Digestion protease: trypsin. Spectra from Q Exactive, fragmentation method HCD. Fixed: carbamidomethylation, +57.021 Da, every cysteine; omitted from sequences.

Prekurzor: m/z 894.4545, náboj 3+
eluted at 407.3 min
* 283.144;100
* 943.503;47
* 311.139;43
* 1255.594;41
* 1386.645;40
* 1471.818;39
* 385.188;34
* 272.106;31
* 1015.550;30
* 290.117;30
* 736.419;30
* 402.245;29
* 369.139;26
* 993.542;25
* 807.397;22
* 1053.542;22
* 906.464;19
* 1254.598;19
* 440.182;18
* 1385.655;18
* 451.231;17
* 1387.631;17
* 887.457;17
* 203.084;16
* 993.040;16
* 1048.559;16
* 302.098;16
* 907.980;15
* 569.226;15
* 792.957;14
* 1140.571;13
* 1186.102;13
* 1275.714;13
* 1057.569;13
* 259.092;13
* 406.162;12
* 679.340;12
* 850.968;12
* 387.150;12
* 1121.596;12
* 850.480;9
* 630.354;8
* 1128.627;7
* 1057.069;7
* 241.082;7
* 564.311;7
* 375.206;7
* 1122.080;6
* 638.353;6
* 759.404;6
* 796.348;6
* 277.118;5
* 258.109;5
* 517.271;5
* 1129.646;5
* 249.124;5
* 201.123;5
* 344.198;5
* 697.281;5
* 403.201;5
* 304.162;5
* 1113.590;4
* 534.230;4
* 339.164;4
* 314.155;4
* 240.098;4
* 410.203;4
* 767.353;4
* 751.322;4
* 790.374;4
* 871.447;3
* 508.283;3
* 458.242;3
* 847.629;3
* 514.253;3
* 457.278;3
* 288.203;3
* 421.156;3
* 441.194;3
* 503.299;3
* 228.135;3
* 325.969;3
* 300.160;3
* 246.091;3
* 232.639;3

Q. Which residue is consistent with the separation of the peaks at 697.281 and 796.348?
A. It works out to 99.067, which fits valine (V) (residue mass 99.068).

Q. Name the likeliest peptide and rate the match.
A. YFEEQVADDLPVFIKQELDNLR [0.99]

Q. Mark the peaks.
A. 228.135: int. QV, 240.098: int. EQ-H2O, 241.082: int. EE-H2O, 249.124: int. FE-CO, 258.109: int. EQ, 259.092: int. EE, 277.118: int. FE, 283.144: a2+, 288.203: y2+, 302.098: int. ADD, 311.139: b2+, 344.198: int. PVF, 369.139: int. EEQ-H2O, 387.150: int. EEQ, 402.245: y3+, 406.162: int. FEE, 440.182: b3+, 441.194: int. DDLP, 457.278: int. LPVF, 508.283: y8++, 517.271: y4+, 569.226: b4+, 630.354: y5+, 638.353: y10++, 697.281: b5+, 736.419: y12++, 759.404: y6+, 792.957: y13++, 796.348: b6+, 850.480: y14++, 887.457: y7+, 907.980: y15++, 943.503: y16++, 993.040: y17++, 993.542: y17++ iso1, 1015.550: y8+, 1048.559: y18-NH3++, 1057.069: y18++, 1057.569: y18++ iso1, 1121.596: y19++, 1128.627: y9+, 1140.571: b19++, 1186.102: y20++, 1275.714: y10+, 1471.818: y12+
Likely also present: AMSIMNSFVQDIFER (2+), giving 203.084: b2+, 290.117: b3+, 304.162: y2+, 403.201: b4+, 451.231: y3+, 564.311: y4+, 679.340: y5+, 807.397: y6+, 906.464: y7+, 1385.655: y11+